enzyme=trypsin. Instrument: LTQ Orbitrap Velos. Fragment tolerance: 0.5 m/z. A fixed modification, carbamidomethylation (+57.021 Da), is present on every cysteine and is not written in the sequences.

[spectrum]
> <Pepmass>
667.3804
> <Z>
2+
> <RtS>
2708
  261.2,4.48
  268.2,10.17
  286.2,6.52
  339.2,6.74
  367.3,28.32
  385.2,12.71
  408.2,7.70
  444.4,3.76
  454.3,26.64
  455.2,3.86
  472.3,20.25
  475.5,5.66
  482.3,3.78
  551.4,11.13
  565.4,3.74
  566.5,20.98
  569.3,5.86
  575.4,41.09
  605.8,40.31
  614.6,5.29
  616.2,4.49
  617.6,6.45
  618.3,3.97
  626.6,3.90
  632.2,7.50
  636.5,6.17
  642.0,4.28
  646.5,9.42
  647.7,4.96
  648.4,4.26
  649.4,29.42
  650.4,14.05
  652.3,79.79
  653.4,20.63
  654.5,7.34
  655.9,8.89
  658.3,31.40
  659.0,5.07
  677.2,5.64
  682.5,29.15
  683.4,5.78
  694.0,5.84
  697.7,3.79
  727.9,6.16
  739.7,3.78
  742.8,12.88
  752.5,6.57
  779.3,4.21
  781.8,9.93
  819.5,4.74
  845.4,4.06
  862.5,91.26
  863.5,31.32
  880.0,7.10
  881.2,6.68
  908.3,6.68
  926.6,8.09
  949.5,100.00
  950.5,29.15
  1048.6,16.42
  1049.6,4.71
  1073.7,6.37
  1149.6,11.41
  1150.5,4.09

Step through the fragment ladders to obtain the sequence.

Given a precursor m/z of 667.3804 and a charge of 2+, the neutral mass equals 1332.746 Da.

y series, read from the C-terminus, starting from water plus a proton (19.018):
y2 261.2: +242.2 = maybe E + L/I, or K/Q + N; order not shown
y3 408.2: +147.0 = F
y5 652.3: +244.1 = maybe D + E, or F + P, or L/I + M, or M(+15.99) + P; order not shown
y7 862.5: +210.2 = maybe L/I + P; order not shown
y8 949.5: +87.0 = S
y9 1048.6: +99.1 = V
y10 1149.6: +101.0 = T
MH+ - last y ion: 184.2 = maybe A + L/I, or P + S; order not shown

b ions read from the N-terminal end; the starting point is a proton (1.007):
b ion 286.2: +285.2 = maybe E + R, or V + W; order not shown
b ion 385.2: +99.0 = V
b ion 472.3: +87.1 = S
b ion 569.3: +97.0 = P
b ion 682.5: +113.2 = L/I
b ion 779.3: +96.8 = P
b ion 926.6: +147.3 = F
b ion 1073.7: +147.1 = F
Subtracting water and the last b ion from MH+: 242.0 = maybe E + L/I, or K/Q + N; order not shown

The steps fix (184.2 Da)TVSPLPFF(242.2 Da), where a mass stands for residues that they leave open. L is written for L/I.

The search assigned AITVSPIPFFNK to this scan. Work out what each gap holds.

184.2 = AI (calculated 184.121)
242.2 = NK (calculated 242.138)
Peptide mass: 1332.744 Da (calculated).

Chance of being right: 99%
Marked peaks: 261.2 y2, 268.2 b3-H2O, 286.2 b3, 367.3 b4-H2O, 385.2 b4, 408.2 y3, 454.3 b5-H2O, 455.2 b5-H2O M+1, 472.3 b5, 551.4 b6-H2O, 566.5 y10-H2O 2+, 569.3 b6, 575.4 y10 2+, 652.3 y5, 653.4 y5 M+1, 658.3 precursor-H2O 2+, 682.5 b7, 683.4 b7 M+1, 779.3 b8, 845.4 y7-NH3, 862.5 y7, 863.5 y7 M+1, 926.6 b9, 949.5 y8, 950.5 y8 M+1, 1048.6 y9, 1049.6 y9 M+1, 1073.7 b10, 1149.6 y10, 1150.5 y10 M+1